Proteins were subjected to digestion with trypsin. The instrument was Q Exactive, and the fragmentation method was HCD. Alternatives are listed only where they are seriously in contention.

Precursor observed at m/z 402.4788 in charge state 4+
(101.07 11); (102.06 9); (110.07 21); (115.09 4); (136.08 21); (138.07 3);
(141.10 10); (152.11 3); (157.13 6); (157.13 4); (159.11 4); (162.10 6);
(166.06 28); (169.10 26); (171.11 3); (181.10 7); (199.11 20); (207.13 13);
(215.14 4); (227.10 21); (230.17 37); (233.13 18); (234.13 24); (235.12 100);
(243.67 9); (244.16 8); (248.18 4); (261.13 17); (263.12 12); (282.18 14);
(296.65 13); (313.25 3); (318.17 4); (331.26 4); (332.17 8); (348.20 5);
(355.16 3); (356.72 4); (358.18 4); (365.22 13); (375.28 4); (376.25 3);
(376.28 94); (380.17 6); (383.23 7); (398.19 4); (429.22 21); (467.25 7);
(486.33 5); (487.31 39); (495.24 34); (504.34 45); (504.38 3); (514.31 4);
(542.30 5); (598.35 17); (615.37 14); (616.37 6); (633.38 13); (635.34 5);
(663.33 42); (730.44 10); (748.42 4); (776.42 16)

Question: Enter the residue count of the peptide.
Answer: Residues: 12.

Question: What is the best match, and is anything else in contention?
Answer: PHPYPALTPEQK[+229.1629]
How sure: 99%

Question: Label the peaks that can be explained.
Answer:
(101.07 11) Imm-Q; (102.06 9) Imm-E; (110.07 21) Imm-H; (115.09 4) ?; (136.08 21) Imm-Y; (138.07 3) ?;
(141.10 10) int(PA-CO); (152.11 3) ?; (157.13 6) ?; (157.13 4) ?; (159.11 4) ?; (162.10 6) ?;
(166.06 28) ?; (169.10 26) int(PA); (171.11 3) int(TP-CO); (181.10 7) int(TP-H2O); (199.11 20) int(TP); (207.13 13) a2;
(215.14 4) int(LT); (227.10 21) int(PE); (230.17 37) intact tag; (233.13 18) int(PY-CO); (234.13 24) ?; (235.12 100) b2;
(243.67 9) ?; (244.16 8) y2-NH3++; (248.18 4) ?; (261.13 17) int(PY); (263.12 12) ?; (282.18 14) int(PAL);
(296.65 13) b5++; (313.25 3) ?; (318.17 4) ?; (331.26 4) ?; (332.17 8) b3; (348.20 5) ?;
(355.16 3) int(PEQ); (356.72 4) y4-H2O++; (358.18 4) int(PYP); (365.22 13) ?; (375.28 4) ?; (376.25 3) ?;
(376.28 94) y1; (380.17 6) ?; (383.23 7) int(PALT); (398.19 4) int(HPY); (429.22 21) int(PYPA); (467.25 7) a4;
(486.33 5) y2-H2O; (487.31 39) y2-NH3; (495.24 34) b4; (504.34 45) y2; (504.38 3) ?; (514.31 4) ?;
(542.30 5) int(PYPAL); (598.35 17) ?; (615.37 14) y3-H2O; (616.37 6) ?; (633.38 13) y3; (635.34 5) a6;
(663.33 42) b6; (730.44 10) y4; (748.42 4) a7; (776.42 16) b7

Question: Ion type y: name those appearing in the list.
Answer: y1, y2, y3 and y4.

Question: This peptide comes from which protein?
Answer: Fructose-bisphosphate aldolase A (Aldoa, P05064, Mus musculus), residues 2 to 13.